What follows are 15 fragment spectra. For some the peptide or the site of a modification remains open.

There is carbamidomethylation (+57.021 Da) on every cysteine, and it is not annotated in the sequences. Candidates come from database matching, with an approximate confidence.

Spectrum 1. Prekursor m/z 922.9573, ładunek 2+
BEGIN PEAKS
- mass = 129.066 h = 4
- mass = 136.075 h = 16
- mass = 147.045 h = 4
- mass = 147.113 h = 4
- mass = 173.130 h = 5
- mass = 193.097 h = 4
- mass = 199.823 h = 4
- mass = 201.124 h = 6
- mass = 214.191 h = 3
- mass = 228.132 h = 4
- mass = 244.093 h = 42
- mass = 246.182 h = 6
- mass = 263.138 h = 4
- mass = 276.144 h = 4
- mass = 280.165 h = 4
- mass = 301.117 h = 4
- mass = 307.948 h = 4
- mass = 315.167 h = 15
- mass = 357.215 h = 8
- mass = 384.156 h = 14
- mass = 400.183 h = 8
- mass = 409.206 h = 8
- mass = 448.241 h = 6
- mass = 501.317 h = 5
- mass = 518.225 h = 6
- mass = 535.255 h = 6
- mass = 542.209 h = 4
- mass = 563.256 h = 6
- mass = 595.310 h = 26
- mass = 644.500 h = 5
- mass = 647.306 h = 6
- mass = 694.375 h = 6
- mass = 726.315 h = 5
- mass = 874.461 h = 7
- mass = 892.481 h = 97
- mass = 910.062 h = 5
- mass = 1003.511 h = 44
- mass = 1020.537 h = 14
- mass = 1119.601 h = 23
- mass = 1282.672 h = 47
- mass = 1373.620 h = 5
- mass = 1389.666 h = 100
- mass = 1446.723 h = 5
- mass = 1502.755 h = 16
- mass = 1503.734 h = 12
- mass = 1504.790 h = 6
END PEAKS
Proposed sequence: AGDVGYYVQPTVFSDVK
Estimated probability: 0.99
Precursor mass error: +0.4 ppm; Explained intensity: 64%; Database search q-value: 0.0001; Organism: Trichoplusia ni; Stretches of unproven order: A1-G2, P10-T11, S14-D15
Explained peaks: 892.481 = y8, 1282.672 = y11, 1003.511 = y9-NH3, 244.093 = b3, 595.310 = y5, 1119.601 = y10, 136.075 = Y immonium, 1502.755 = y13, 1020.537 = y9, 384.156 = GYY internal, 400.183 = b5, 874.461 = y8-H2O, 201.124 = TV internal, 246.182 = y2, 694.375 = y6, 448.241 = y4, 647.306 = PTVFSD internal, 726.315 = b7, 173.130 = TV-CO internal, 147.113 = y1, 263.138 = YV internal, 129.066 = b2

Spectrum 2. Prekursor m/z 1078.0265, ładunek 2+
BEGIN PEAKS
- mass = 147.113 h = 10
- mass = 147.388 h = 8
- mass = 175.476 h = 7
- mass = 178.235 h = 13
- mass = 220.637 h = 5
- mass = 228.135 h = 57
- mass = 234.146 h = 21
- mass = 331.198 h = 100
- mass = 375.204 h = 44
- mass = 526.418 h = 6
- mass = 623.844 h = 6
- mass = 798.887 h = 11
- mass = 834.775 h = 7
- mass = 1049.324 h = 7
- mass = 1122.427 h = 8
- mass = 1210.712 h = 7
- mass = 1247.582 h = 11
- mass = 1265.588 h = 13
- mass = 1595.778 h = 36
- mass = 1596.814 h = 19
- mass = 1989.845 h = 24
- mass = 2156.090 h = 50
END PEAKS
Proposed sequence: INFWPDGAHQEIESSIPSK
Estimated probability: 0.90
Precursor mass error: +0.1 ppm; Explained intensity: 49%; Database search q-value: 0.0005; Organism: Trichoplusia ni; Stretches of unproven order: I1-N2, W4-I16
Explained peaks: 331.198 = y3, 228.135 = b2, 375.204 = b3, 234.146 = y2, 147.113 = y1

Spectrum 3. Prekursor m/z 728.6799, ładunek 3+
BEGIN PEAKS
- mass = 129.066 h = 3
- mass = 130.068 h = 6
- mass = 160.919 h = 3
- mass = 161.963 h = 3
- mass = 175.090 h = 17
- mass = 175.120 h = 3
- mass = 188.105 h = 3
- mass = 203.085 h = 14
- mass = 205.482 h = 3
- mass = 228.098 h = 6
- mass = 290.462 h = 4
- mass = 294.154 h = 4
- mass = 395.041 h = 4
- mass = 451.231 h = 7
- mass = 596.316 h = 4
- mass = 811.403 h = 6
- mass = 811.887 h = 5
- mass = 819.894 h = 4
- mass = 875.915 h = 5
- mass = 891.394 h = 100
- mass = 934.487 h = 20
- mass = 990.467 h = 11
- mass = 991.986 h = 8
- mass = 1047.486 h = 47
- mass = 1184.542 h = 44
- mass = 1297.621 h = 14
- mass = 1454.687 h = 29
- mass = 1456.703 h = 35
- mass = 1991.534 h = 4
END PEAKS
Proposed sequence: MANTQQNVLHGVPNNDFER
Estimated probability: 0.99
Precursor mass error: +0.0 ppm; Explained intensity: 65%; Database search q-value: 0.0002; Organism: Trichoplusia ni; Stretches of unproven order: M1-A2, N3-Q5, Q6-V8, P13-D16, F17-E18
Explained peaks: 891.394 = y7, 1047.486 = y9, 1184.542 = y10, 175.090 = a2, 203.085 = b2, 1297.621 = y11, 990.467 = y8, 451.231 = y3, 811.403 = y14-NH3 2+, 819.894 = y14 2+, 294.154 = HGV internal, 175.120 = y1

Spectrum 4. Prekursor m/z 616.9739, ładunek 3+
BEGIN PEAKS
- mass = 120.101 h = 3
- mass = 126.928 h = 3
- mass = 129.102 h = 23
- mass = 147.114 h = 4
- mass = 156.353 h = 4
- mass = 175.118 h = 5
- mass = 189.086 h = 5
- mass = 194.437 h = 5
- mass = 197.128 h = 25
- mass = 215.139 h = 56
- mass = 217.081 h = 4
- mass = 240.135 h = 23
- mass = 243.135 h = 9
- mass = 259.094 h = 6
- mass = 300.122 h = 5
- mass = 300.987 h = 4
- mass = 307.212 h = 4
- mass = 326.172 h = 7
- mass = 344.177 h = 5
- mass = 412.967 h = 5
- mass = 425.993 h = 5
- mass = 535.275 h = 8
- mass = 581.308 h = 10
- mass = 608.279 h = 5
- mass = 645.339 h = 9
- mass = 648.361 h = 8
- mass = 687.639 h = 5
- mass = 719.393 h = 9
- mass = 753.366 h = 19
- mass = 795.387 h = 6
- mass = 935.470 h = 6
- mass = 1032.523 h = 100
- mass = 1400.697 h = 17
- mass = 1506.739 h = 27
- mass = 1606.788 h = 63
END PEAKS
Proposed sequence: EITSEEKPSEALSEATK
Estimated probability: 0.99
Precursor mass error: -0.1 ppm; Explained intensity: 73%; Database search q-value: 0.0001; Organism: Trichoplusia ni; Stretches of unproven order: E1-I2, S4-E5, E6-K7, S9-E10, S13-T16
Explained peaks: 1032.523 = y10, 1606.788 = y15, 215.139 = a2, 129.102 = y1-H2O, 753.366 = y14 2+, 1400.697 = y13-H2O, 243.135 = b2, 719.393 = y7, 645.339 = y12 2+, 535.275 = y5, 648.361 = y6, 326.172 = b3-H2O, 259.094 = EE internal, 935.470 = y9, 795.387 = y15-NH3 2+, 344.177 = b3, 189.086 = TS internal, 217.081 = SE internal, 147.114 = y1

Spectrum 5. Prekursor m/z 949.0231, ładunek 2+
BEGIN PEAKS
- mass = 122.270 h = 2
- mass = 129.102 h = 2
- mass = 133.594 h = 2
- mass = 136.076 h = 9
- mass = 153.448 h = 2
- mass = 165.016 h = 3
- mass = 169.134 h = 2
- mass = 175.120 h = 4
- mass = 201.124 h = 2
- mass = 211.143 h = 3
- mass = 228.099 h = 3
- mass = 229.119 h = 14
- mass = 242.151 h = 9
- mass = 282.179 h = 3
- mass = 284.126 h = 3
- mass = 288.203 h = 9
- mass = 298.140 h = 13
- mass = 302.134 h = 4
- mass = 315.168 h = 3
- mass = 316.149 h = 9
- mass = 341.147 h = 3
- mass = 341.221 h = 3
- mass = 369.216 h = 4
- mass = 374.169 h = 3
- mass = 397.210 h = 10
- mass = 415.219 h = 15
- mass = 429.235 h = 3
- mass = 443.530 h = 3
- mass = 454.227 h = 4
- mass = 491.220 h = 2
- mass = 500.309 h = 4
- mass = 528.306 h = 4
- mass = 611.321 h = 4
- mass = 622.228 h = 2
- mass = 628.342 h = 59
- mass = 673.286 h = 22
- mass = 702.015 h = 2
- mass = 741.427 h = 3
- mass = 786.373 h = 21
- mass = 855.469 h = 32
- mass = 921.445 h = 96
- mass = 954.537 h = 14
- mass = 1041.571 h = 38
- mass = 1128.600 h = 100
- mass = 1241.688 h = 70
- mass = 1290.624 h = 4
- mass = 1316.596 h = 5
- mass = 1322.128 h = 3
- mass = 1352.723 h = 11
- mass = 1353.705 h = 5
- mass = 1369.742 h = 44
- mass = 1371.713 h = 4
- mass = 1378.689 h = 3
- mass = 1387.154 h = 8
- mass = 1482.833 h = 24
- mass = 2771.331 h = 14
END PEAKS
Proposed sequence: LDSVLQLSSVNLPGGELR
Estimated probability: 0.99
Precursor mass error: +0.0 ppm; Explained intensity: 69%; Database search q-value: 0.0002; Stretches of unproven order: L1-D2, P13-E16
Explained peaks: 1128.600 = y11, 1241.688 = y12, 628.342 = y6, 1369.742 = y13, 1041.571 = y10, 855.469 = y8, 1482.833 = y14, 415.219 = b4, 954.537 = y9, 229.119 = b2, 298.140 = b3-H2O, 1352.723 = y13-NH3, 397.210 = b4-H2O, 316.149 = b3, 242.151 = LQ internal, 288.203 = y2, 611.321 = y6-NH3, 175.120 = y1, 302.134 = DSV internal, 500.309 = a5, 454.227 = PGGEL internal, 528.306 = b5, 284.126 = DSV-H2O internal, 211.143 = LP internal, 341.221 = VLQ internal, 741.427 = y7, 341.147 = PGGE internal, 201.124 = a2

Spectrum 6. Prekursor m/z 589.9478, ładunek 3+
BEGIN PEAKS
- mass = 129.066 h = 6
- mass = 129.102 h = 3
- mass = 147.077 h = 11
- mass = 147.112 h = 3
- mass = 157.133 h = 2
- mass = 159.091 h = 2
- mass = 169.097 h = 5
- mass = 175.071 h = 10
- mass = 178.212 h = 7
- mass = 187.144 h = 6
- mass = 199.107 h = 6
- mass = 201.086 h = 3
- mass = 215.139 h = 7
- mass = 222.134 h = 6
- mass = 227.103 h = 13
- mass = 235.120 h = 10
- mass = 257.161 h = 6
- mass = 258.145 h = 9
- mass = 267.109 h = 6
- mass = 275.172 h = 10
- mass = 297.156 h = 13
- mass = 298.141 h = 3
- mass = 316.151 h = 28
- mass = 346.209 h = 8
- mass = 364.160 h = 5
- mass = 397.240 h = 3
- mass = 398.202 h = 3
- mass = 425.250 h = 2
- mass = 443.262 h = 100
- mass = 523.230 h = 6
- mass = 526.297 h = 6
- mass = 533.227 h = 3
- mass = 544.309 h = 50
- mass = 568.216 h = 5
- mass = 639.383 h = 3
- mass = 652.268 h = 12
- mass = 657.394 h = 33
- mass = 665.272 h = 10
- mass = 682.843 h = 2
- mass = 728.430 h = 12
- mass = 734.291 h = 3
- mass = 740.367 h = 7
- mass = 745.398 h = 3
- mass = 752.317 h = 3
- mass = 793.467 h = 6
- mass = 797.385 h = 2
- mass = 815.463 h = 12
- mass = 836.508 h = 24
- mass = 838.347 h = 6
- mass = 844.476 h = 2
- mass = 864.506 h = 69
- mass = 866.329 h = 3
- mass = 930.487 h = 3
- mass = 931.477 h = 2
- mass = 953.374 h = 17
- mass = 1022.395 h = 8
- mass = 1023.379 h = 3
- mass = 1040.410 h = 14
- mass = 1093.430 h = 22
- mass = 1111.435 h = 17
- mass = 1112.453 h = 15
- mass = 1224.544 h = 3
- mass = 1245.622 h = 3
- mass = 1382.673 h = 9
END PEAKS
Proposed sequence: SSNPHEWDSALTPAQK
Estimated probability: 0.99
Precursor mass error: -0.5 ppm; Explained intensity: 71%; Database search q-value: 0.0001; Organism: Trichoplusia ni; Stretches of unproven order: none
Explained peaks: 443.262 = y4, 544.309 = y5, 657.394 = y6, 1093.430 = b10-H2O, 1111.435 = b10, 953.374 = b8, 1040.410 = b9, 297.156 = PAQ internal, 652.268 = b6, 815.463 = y8, 728.430 = y7, 147.077 = a2, 275.172 = y2, 175.071 = b2, 665.272 = PHEWD internal, 235.120 = PH internal, 258.145 = y2-NH3, 1382.673 = y12, 346.209 = y3, 1022.395 = b9-H2O, 215.139 = LT internal, 740.367 = y13 2+, 199.107 = TP internal, 523.230 = b5, 838.347 = b7, 526.297 = y5-H2O, 222.134 = y4 2+, 267.109 = HE internal, 187.144 = LT-CO internal, 257.161 = y2-H2O, 568.216 = HEWD internal, 169.097 = PA internal, 364.160 = PHE internal, 147.112 = y1, 398.202 = TPAQ internal, 930.487 = y9, 1245.622 = y11, 639.383 = y6-H2O, 129.102 = y1-H2O, 1023.379 = b9-NH3, 159.091 = W immonium, 425.250 = y4-H2O, 797.385 = y14 2+

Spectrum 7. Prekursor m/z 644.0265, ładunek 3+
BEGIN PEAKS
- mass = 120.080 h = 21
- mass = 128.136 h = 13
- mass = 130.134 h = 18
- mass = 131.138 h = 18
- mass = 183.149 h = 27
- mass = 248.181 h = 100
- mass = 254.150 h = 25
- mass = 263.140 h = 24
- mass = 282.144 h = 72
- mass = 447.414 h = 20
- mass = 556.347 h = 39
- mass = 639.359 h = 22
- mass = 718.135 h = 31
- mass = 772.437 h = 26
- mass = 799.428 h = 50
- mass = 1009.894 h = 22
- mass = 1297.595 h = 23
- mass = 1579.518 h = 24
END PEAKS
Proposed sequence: (-17.03)-QAVAPLLQDVINEPALQK
Estimated probability: 0.60
Explained peaks: 282.144 = b3, 799.428 = y7, 556.347 = y5, 254.150 = a3

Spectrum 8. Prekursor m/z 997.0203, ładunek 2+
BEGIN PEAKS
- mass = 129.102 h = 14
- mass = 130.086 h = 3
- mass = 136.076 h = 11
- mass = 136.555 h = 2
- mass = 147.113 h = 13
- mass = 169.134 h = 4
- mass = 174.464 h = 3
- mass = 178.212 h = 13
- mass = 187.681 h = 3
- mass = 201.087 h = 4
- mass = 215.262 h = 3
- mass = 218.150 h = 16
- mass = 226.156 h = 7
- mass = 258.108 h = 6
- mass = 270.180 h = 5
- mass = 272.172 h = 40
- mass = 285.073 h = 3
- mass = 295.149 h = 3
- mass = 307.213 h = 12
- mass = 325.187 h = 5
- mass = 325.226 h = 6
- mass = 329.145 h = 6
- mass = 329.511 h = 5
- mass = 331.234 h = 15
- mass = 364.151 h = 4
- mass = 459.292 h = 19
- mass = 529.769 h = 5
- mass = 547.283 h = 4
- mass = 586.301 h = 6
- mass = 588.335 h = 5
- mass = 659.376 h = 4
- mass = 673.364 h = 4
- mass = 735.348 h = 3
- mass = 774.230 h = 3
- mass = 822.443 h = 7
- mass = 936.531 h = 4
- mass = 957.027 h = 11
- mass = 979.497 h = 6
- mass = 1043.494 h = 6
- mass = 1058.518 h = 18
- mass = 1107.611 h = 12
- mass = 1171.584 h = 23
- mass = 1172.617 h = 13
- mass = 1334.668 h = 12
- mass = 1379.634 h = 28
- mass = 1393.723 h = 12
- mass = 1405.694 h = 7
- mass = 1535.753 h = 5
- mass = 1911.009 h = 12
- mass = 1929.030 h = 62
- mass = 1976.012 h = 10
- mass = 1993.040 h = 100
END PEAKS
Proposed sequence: KPVQM(+15.99)SIEEIYAEQLAK
Estimated probability: 0.99
Precursor mass error: +1.1 ppm; Explained intensity: 52%; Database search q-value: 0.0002; Organism: Trichoplusia ni; Stretches of unproven order: K1-P2, Q4-M5, S6-E9
Explained peaks: 1993.040 = p, 459.292 = y4, 1058.518 = b9, 218.150 = y2, 331.234 = y3, 129.102 = y1-H2O, 147.113 = y1, 1393.723 = y12, 307.213 = b3-H2O, 1107.611 = b10-CH4SO, 1334.668 = b11, 136.076 = Y immonium, 226.156 = b2, 1405.694 = b12, 822.443 = y7, 325.226 = b3, 586.301 = b10 2+, 329.145 = AEQ internal, 325.187 = PVQ internal, 588.335 = y5, 529.769 = b9 2+, 364.151 = YAE internal, 659.376 = y6, 130.086 = y1-NH3

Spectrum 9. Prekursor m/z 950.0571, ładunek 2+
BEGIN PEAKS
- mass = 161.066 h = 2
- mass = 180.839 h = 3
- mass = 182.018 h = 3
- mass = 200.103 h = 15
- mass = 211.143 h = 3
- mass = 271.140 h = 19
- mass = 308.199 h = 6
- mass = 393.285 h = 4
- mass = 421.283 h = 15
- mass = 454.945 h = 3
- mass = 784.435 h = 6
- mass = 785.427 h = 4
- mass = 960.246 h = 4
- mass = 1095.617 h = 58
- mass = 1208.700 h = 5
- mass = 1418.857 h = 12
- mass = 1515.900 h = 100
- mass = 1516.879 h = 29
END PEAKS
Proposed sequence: QAALPPLLPTIPIGVNER
Estimated probability: 0.90
Precursor mass error: +0.4 ppm; Explained intensity: 82%; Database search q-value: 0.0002; Organism: Trichoplusia ni; Stretches of unproven order: Q1-A2, P6-L7, P9-I11, P12-R18
Explained peaks: 1515.900 = y14, 1095.617 = y10, 271.140 = b3, 200.103 = b2, 421.283 = LPPL internal, 1418.857 = y13, 308.199 = LPP internal, 784.435 = y7, 1208.700 = y11, 211.143 = LP internal

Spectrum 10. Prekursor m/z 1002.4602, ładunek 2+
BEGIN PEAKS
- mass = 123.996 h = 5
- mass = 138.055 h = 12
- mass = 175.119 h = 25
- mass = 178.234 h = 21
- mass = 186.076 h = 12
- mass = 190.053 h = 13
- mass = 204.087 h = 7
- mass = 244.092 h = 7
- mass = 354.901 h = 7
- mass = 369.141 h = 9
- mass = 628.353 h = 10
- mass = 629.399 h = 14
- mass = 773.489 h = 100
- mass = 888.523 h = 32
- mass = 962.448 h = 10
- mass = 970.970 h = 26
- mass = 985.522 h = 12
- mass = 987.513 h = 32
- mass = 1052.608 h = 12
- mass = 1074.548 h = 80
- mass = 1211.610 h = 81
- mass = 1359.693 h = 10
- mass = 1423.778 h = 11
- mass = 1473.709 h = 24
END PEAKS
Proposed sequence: (+42.01)-M(+15.99)ENVNFHSGGEDIVIER
Estimated probability: 0.90
Precursor mass error: +0.2 ppm; Explained intensity: 46%; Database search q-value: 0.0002; Organism: Trichoplusia ni; Stretches of unproven order: E2-F6, G9-D12, I13-E16
Explained peaks: 1211.610 = y11, 1074.548 = y10, 987.513 = y9, 175.119 = y1, 629.399 = y5, 190.053 = b1, 369.141 = b3-CH4SO, 244.092 = EN internal

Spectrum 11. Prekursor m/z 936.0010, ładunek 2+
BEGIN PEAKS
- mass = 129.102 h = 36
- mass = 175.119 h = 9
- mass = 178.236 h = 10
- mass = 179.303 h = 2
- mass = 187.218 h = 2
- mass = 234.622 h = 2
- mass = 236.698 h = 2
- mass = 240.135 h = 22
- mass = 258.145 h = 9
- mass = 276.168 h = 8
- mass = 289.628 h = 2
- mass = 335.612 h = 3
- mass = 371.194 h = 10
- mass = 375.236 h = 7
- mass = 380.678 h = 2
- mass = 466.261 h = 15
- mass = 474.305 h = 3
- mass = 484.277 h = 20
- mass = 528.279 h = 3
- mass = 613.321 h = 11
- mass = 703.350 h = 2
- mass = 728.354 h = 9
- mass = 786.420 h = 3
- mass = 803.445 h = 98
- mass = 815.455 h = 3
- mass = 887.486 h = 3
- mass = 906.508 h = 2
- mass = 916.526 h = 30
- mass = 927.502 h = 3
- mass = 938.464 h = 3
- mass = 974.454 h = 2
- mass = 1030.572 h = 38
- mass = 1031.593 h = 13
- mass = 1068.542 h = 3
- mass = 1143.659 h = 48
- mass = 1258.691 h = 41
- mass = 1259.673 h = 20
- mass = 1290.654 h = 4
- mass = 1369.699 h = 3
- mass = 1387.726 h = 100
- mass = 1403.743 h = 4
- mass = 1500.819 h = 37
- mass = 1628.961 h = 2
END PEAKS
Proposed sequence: (+42.01)-AEKLEDLNLPMTVVTR
Estimated probability: 0.98
Precursor mass error: +0.2 ppm; Explained intensity: 80%; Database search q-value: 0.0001; Stretches of unproven order: A1-K3, P10-T12
Explained peaks: 1387.726 = y12, 803.445 = y7, 1143.659 = y10, 1258.691 = y11, 1030.572 = y9, 1500.819 = y13, 916.526 = y8, 240.135 = EK-H2O internal, 484.277 = b4, 466.261 = b4-H2O, 613.321 = b5, 371.194 = b3, 258.145 = EK internal, 175.119 = y1, 728.354 = b6, 276.168 = y2, 375.236 = y3, 1369.699 = y12-H2O, 927.502 = p-NH3 2+, 474.305 = y4, 786.420 = y7-NH3

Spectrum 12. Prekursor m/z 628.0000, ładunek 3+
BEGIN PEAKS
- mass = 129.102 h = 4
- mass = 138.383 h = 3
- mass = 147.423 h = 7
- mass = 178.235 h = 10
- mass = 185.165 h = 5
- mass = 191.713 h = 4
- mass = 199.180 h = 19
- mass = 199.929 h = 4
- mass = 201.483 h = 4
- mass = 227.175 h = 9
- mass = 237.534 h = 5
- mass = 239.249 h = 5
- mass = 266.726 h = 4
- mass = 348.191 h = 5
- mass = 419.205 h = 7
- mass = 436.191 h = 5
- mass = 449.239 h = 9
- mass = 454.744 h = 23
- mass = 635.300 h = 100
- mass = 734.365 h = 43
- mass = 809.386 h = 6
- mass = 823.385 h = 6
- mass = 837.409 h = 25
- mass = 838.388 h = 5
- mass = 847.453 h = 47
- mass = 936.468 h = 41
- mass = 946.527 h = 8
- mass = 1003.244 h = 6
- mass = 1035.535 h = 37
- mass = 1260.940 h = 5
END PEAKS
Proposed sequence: LLNAHQCVVLVGETGSGK
Estimated probability: 0.90
Precursor mass error: +0.2 ppm; Explained intensity: 77%; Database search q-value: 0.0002; Organism: Trichoplusia ni; Stretches of unproven order: N3-C7, G12-E13, G15-K18
Explained peaks: 635.300 = y7, 847.453 = y9, 734.365 = y8, 936.468 = b8, 1035.535 = b9, 837.409 = b7, 199.180 = a2, 227.175 = b2, 449.239 = y5, 946.527 = y10, 419.205 = b7 2+, 348.191 = y4, 129.102 = y1-H2O

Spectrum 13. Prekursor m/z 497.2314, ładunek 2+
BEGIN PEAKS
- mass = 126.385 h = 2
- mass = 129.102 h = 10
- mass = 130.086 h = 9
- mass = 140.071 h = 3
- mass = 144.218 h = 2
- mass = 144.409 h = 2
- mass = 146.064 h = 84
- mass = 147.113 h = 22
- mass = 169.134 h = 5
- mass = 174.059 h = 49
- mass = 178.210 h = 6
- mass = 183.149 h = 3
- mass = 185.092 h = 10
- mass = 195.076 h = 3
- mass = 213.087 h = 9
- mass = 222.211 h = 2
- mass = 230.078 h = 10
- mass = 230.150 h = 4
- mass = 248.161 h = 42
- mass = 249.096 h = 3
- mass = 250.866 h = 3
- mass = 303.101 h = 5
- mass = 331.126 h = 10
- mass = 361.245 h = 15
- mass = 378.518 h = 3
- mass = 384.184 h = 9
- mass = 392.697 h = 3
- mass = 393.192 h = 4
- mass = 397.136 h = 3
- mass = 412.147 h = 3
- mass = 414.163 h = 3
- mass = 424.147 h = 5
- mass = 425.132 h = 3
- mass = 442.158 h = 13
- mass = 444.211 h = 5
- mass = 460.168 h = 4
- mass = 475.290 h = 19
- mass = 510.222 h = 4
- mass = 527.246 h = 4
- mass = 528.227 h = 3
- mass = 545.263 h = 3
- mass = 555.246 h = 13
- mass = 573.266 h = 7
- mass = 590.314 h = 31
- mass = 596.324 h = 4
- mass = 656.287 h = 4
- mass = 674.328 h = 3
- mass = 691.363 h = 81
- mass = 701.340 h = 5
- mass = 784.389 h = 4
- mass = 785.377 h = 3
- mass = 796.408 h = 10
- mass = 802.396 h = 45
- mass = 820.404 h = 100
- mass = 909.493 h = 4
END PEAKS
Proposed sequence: (+42.01)-METDNLTK
Estimated probability: 0.99
Precursor mass error: -0.2 ppm; Explained intensity: 76%; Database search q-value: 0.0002; Organism: Trichoplusia ni; Stretches of unproven order: none
Explained peaks: 820.404 = y7, 146.064 = a1, 691.363 = y6, 174.059 = b1, 802.396 = y7-H2O, 248.161 = y2, 590.314 = y5, 147.113 = y1, 475.290 = y4, 361.245 = y3, 331.126 = TDN internal, 230.078 = DN internal, 129.102 = y1-H2O, 130.086 = y1-NH3, 303.101 = b2, 444.211 = TDNL internal, 460.168 = ETDN internal, 230.150 = y2-H2O

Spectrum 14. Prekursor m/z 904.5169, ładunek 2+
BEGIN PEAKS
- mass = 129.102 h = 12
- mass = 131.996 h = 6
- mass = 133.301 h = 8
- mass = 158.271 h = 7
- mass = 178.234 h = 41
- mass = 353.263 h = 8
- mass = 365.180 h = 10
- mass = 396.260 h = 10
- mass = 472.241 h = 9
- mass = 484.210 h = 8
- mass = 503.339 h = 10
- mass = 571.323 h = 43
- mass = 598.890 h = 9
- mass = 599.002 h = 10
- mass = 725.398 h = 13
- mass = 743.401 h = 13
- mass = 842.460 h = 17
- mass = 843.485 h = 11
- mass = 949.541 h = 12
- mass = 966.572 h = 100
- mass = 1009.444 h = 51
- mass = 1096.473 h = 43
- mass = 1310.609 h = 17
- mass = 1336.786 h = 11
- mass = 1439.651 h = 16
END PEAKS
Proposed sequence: KLDDGTIVPLGKPVNNK
Estimated probability: 0.90
Precursor mass error: -0.6 ppm; Explained intensity: 46%; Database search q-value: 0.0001; Organism: Trichoplusia ni; Stretches of unproven order: K1-D4, G5-I7, P9-K12, P13-K17
Explained peaks: 966.572 = y9, 571.323 = y5, 842.460 = b8, 743.401 = b7, 949.541 = y9-NH3, 129.102 = y1-H2O, 1336.786 = y13, 396.260 = PLGK internal, 472.241 = b4

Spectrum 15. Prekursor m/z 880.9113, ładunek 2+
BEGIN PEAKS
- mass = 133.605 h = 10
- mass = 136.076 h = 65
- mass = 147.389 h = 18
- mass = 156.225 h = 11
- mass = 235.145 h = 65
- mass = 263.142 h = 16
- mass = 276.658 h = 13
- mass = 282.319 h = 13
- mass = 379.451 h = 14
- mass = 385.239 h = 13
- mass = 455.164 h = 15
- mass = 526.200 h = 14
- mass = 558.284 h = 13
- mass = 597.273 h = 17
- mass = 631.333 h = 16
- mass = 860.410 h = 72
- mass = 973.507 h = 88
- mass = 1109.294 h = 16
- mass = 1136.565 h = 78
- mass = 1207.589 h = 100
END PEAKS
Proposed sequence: VYSGM(+15.99)AYLNDQNIEK
Estimated probability: 0.90
Precursor mass error: -0.4 ppm; Explained intensity: 77%; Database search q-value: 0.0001; Organism: Trichoplusia ni; Stretches of unproven order: V1-Y2, S3-M5, N9-D10, Q11-K15
Explained peaks: 1207.589 = y10, 973.507 = y8, 1136.565 = y9, 860.410 = y7, 136.076 = Y immonium, 235.145 = a2, 263.142 = b2, 631.333 = y5, 455.164 = YSGM(+15.99) internal

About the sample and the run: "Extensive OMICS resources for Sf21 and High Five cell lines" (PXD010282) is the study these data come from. The study covers Spodoptera frugiperda and Trichoplusia ni. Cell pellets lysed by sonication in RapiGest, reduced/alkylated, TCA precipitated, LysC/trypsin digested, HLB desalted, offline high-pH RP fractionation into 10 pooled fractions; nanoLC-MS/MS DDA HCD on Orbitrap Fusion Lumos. Proteins were proteolysed with trypsin. The peak lists were processed by MaxQuant, which moves fragments of known charge to their 1+ m/z.